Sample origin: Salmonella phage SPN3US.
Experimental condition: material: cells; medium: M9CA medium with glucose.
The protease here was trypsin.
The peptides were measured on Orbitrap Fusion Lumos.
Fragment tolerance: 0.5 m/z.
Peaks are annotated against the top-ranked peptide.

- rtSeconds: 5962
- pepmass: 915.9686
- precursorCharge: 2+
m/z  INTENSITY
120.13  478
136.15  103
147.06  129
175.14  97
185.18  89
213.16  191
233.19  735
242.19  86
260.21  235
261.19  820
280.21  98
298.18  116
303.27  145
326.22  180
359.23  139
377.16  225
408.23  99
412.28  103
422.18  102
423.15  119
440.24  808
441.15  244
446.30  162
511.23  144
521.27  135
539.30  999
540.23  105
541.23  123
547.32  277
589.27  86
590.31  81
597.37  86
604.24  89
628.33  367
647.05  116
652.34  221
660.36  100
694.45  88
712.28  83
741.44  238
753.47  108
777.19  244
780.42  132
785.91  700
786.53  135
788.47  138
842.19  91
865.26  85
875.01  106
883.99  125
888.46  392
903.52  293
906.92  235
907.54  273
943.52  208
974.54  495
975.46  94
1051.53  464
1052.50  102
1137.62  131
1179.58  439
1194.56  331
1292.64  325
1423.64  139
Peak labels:
* 147.06 = y1
* 260.21 = y2
* 359.23 = y3
* 446.30 = y4
* 547.32 = y5
* 660.36 = y6
* 788.47 = y7
* 903.52 = y8
* 974.54 = y9
* 1137.62 = y10
* 1194.56 = y11
* 1423.64 = y13
* 712.28 = y13²⁺
* 785.91 = y14²⁺
* 261.19 = b2
* 408.23 = b3
* 694.45 = b6
* 242.19 = y2-H2O
* 1292.64 = y12-NH3
* 233.19 = a2
* 906.92 = precursor-H2O²⁺
* 136.15 = Imm-Y
* 975.46 = y9 iso1
Rank 1: FLFNN[Deamidated]GYADQITSVLK (0.85); or FLFN[Deamidated]NGYADQITSVLK (0.10)
Positional isomers that this scan does not fully resolve.
Mods: deamidation on N5
Elemental formula: C85H127N19O26
Monoisotopic mass: 1829.9200 Da
Order not shown by the fragments: F1-L2, N4-N5